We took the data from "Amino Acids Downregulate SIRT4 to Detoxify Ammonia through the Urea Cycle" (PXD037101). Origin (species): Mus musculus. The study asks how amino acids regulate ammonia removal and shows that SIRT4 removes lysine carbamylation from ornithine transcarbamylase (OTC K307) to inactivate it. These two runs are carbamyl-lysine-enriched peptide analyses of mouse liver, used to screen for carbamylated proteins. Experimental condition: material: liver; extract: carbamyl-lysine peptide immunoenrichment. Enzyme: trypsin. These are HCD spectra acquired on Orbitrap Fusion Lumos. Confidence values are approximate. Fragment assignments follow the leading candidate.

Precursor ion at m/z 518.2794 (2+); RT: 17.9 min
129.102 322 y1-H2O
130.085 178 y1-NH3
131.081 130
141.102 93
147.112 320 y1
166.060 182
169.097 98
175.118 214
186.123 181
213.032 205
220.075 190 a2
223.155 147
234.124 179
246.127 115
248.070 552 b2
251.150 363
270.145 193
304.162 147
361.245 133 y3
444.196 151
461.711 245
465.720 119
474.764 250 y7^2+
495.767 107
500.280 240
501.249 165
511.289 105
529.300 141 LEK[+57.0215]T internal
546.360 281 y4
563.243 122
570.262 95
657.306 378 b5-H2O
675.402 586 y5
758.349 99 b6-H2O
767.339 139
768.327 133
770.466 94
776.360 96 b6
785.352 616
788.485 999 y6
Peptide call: SC[+57.0215]LEK[+57.0215]TLK
Probability correct: 90%
Formula: C43H78N12O15S; Mass error: +1.2 ppm; Share of listed intensity explained: 50%; Bond coverage: 7 of 7; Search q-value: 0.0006; Measured neutral mass: 1034.544 Da